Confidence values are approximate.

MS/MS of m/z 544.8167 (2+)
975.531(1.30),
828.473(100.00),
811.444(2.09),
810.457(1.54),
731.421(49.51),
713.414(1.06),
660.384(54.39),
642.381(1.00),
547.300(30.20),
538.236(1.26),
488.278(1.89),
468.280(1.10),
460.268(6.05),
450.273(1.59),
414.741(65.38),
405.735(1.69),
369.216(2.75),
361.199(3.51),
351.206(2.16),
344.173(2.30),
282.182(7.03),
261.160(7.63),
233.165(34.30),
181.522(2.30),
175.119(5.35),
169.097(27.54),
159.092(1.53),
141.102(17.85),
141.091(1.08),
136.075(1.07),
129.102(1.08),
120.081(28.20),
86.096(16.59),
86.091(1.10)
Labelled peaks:
y_1 +R	175.119
y_2 +W	361.199
y_3 +V	460.268
y_4 +S	547.300
y_5 +L	660.384
y_6 +A	731.421
y_7 +P	828.473
y_7^2	414.741
y_8^2 +F	488.278
b_2 +LF	261.160
y_2-NH3	344.173
y_6-H2O	713.414
y_7-H2O	810.457
y_7-NH3	811.444
y_7-H2O^2	405.735
a_2	233.165
int PA-CO	141.102
int PA	169.097
int PAL	282.182
int PALS	369.216
int PALSV	468.280
imm. L/I	86.096
imm. F	120.081
imm. W	159.092
What it could be:
1. LFPALSVWR, 0.99
Mods: none | Chemical formula: C54H81N13O11 | Theoretical neutral mass: 1087.6179 Da | Intensity explained: 97% | Cleavages seen: 8 of 8 | Taxon: Toxoplasma gondii

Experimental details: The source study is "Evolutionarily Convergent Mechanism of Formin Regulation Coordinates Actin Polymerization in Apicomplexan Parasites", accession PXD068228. Species: Toxoplasma gondii ME49. Recorded for this sample: strain: ME49; extract: in-gel tryptic digest. The protein sample was treated with trypsin for digestion. The peptides were measured on Orbitrap Eclipse.